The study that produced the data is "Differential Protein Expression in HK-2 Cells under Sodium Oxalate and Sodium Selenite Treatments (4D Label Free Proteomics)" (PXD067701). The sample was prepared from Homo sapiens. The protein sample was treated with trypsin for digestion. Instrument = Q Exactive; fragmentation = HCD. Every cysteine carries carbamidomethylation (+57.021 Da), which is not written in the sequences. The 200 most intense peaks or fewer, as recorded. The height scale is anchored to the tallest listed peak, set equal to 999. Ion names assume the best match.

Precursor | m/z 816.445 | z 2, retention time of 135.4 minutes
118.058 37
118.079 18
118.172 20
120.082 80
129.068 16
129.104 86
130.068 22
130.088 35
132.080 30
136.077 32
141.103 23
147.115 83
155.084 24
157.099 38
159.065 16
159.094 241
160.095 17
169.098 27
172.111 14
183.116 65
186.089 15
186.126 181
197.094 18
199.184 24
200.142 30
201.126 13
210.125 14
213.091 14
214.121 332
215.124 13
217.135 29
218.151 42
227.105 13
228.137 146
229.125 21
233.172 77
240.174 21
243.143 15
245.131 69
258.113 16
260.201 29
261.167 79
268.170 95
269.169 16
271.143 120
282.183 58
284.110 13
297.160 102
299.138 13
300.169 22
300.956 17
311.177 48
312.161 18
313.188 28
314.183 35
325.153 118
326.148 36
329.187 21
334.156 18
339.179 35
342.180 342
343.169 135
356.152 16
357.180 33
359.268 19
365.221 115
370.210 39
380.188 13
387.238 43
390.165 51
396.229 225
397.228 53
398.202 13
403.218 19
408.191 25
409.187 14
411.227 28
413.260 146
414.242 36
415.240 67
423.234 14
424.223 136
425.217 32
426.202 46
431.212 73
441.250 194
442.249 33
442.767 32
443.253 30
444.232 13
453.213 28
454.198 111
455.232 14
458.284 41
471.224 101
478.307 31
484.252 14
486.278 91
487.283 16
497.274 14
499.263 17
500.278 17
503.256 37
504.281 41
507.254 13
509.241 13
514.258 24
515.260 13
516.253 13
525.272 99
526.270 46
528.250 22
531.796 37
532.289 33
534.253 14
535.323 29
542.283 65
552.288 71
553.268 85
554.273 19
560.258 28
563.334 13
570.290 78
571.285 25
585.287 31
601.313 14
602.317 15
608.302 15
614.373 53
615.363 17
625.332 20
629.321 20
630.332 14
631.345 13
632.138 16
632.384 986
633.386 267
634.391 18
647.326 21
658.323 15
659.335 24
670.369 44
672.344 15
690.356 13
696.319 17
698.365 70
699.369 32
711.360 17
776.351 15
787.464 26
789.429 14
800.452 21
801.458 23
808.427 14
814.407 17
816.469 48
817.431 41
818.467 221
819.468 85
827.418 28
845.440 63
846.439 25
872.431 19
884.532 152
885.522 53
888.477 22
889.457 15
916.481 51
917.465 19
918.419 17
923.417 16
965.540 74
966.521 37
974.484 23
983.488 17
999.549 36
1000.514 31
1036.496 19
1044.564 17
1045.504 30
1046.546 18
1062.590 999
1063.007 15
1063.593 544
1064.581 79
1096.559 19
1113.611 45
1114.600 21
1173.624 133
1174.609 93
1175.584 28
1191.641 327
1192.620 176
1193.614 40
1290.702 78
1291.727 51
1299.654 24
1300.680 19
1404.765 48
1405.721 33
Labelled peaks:
mz,ion
147.12,y1
218.15,y2
365.22,y3
478.31,y4
535.32,y5
632.38,y6
818.47,y7
965.54,y8
1062.59,y9
531.80,y9²⁺
1191.64,y10
1290.70,y11
1404.77,y12
129.07,b2
228.14,b3
342.18,b4
441.25,b5
570.29,b6
814.41,b8
1000.51,b9
129.10,y1-H2O
130.09,y1-NH3
201.13,y2-NH3
615.36,y6-NH3
1173.62,y10-H2O
1174.61,y10-NH3
210.13,b3-H2O
325.15,b4-NH3
423.23,b5-H2O
424.22,b5-NH3
552.29,b6-H2O
553.27,b6-NH3
983.49,b9-NH3
200.14,a3
155.08,internal PG
157.10,internal GV
186.13,internal VN-CO
214.12,internal VN
217.14,internal PF-CO
227.11,internal EP
245.13,internal PF
268.17,internal PGL
271.14,internal GVN
313.19,internal VNV
334.16,internal FW
370.21,internal GVNV
415.24,internal PGLF
431.21,internal PFW
486.28,internal PGLFA
560.26,internal EPFW
585.29,internal PFWPG
120.08,imm F
159.09,imm W
160.10,imm W 13C
215.12,internal VN 13C
487.28,internal PGLFA 13C
554.27,b6-NH3 13C
633.39,y6 13C
634.39,y6 13C2
819.47,y7 13C
1063.59,y9 13C
Best candidate: AGVNVEPFWPGLFAK
Estimated probability: 0.99
Mods: none; Formula: C80H114N18O19; Theoretical neutral mass: 1630.8508 Da; Bond coverage: 13 of 14; Protein match: Large ribosomal subunit protein P1 (RPLP1, P05386); Residues: 35-49; Precursor neutral mass: 1630.875 Da; Peptide ends: one end was not made by the enzyme; Residues whose order the peaks leave open: A1-G2